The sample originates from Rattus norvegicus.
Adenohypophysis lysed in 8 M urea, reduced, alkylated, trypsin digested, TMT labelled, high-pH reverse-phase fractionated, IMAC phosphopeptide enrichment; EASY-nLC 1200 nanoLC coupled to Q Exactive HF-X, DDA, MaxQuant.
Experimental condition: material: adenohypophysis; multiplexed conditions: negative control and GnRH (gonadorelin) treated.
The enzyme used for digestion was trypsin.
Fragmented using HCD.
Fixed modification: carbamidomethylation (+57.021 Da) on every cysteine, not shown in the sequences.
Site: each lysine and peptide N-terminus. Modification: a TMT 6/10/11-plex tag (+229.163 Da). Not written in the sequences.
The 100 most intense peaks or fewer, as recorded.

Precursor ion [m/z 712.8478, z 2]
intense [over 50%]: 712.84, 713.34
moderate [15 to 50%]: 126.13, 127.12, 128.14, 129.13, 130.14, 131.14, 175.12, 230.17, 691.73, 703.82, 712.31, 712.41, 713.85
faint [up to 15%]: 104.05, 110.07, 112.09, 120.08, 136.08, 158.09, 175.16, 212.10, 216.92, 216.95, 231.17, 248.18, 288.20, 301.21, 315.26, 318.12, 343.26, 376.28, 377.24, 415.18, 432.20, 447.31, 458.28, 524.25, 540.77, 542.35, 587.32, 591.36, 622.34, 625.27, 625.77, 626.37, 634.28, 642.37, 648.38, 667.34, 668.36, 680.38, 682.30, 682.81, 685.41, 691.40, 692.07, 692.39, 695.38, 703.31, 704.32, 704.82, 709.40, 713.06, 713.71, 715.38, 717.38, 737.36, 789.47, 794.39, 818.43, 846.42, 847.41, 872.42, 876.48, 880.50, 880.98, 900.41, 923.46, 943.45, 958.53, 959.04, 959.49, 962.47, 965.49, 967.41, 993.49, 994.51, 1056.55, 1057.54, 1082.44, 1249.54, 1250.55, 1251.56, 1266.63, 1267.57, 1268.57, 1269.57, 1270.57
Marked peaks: y(1) (175.12), y(3) (432.20), y(7) (967.41), y(8) (1082.44), b(1) (343.26), b(2) (458.28), b(3) (587.32), b(4) (715.38), b(5) (846.42), b(6) (993.49), y(1)-NH3 (158.09), y(2)-NH3 (318.12), y(3)-NH3 (415.18), a(1) (315.26), a(5) (818.43), a(6) (965.49), immonium M (104.05), immonium R-NH3 (112.09), immonium F (120.08), whole tag (230.17), reporter ion (126.13), reporter ion (127.12), reporter ion (128.14), reporter ion (129.13), reporter ion (130.14), reporter ion (131.14), whole tag iso1 (231.17)
Candidate: IDEQMFPCR [very high]
Formula: C58[13C]4H98N15[15N]O18S2; Calculated mass: 1423.6791 Da; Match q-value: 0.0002; Order not shown by the fragments: P7-C8